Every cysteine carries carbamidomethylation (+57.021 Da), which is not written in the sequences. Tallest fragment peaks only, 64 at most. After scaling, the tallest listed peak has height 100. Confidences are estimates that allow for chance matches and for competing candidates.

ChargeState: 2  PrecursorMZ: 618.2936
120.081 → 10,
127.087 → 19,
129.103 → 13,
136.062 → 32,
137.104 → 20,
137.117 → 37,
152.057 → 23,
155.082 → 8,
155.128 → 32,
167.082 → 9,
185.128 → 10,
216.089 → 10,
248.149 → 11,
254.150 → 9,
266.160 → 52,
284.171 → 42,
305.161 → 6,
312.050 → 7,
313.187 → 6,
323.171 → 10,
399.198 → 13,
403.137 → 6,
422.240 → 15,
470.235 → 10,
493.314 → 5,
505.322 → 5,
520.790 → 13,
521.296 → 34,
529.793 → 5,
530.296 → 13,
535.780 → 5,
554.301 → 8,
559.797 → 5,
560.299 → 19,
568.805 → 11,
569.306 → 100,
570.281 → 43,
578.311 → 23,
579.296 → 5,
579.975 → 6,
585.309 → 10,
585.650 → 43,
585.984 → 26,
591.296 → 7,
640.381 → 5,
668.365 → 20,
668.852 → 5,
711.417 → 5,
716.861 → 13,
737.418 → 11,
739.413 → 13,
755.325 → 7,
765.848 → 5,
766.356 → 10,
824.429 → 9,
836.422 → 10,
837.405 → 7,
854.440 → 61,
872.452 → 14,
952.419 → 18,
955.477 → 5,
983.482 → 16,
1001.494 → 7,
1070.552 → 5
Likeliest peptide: R[+10.0083]SS[+79.9663]VVFADEK[+8.0142]
Reliability: 85%
Alternatives: R[+10.0083]S[+79.9663]SVVFADEK[+8.0142] 10%
Too few site-determining ions to place the modification firmly.
Chemical formula: C37[13C]12H81N8[15N]6O20P; Precursor error: +1.0 ppm; Protein match: Dedicator of cytokinesis protein 2 (DOCK2, Q92608); Protein positions: 1704-1713; Observed mass: 1234.573 Da; Order taken from the database: R1-S2, S3-F6
Peak annotations, assuming the first:
  120.081 imm. F
  137.117 y1-H2O+
  155.128 y1+
  254.150 b2+
  266.160 y2-H2O+
  284.171 y2+
  323.171 b3-H3PO4+
  399.198 y3+
  403.137 b3-H2O+
  422.240 b4-H3PO4+
  470.235 y4+
  569.306 precursor-H3PO4++
  739.413 b7-H3PO4+
  766.356 b6+
  854.440 b8-H3PO4+
  952.419 b8+
  983.482 b9-H3PO4+

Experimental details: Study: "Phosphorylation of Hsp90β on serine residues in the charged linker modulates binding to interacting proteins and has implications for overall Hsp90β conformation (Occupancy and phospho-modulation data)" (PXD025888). Origin (species): Homo sapiens. Spectra were acquired on Orbitrap Fusion.